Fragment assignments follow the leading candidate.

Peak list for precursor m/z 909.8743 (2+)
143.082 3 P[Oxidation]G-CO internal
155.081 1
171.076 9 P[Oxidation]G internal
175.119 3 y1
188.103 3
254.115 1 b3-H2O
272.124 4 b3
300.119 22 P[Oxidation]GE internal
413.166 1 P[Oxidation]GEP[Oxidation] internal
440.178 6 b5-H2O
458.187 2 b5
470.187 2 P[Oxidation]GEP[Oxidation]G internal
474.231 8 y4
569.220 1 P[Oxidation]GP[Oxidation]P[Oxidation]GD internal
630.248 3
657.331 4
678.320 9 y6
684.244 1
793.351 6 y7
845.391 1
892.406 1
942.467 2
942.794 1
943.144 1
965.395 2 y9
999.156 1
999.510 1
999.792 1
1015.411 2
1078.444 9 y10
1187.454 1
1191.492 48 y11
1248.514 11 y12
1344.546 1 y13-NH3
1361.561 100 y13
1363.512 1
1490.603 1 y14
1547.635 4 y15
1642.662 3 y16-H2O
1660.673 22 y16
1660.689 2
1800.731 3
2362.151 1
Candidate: GTP[Oxidation]GEP[Oxidation]GP[Oxidation]P[Oxidation]GDDGFP[Oxidation]GER
Confidence: likely, 75%
Other contenders: another sequence or form (unlikely, 25%)
Measured neutral mass: 1817.734 Da

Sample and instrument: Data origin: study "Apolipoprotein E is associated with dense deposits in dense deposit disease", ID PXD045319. Source organism: Homo sapiens. The sample: material: laser-microdissected glomeruli (FFPE kidney biopsy); clinical group: dense deposit disease. Digestion protease: trypsin.